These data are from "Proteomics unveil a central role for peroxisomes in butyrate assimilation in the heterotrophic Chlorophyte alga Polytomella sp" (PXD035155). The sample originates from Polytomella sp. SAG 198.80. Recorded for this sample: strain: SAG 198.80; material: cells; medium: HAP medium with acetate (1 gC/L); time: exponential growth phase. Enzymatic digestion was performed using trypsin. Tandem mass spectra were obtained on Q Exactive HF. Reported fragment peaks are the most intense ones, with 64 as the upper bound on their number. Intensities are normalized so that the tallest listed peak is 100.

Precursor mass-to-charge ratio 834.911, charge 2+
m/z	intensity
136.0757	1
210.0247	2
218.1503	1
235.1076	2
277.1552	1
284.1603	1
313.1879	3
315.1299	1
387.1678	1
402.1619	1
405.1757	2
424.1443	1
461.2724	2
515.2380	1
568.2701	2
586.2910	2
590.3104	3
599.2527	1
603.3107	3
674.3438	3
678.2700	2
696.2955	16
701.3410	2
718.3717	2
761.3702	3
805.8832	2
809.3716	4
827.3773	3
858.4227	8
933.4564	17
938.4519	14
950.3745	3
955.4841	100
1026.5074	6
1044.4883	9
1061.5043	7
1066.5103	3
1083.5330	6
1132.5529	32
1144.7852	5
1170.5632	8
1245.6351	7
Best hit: ALQADSGAPPSANNDIK
Confidence: high
Modifications: none; Share of listed intensity explained: 56%; Source protein: Cilia- and flagella-associated protein 36 (PPAR00522_LOCUS5655, A0A7S0YAG3); Position in protein: 254-270; Order not shown by the fragments: A1-Q3, A4-D5, N13-K17
Fragment assignments: y5 at 603.3107, y6 at 674.3438, y7 at 761.3702, y8 at 858.4227, y9 at 955.4841, y10 at 1026.5074, y11 at 1083.5330, y12 at 1170.5632, b3 at 313.1879, b6 at 586.2910, b12 at 1066.5103, y9-NH3 at 938.4519, b6-H2O at 568.2701, int QAD at 315.1299, int QADS at 402.1619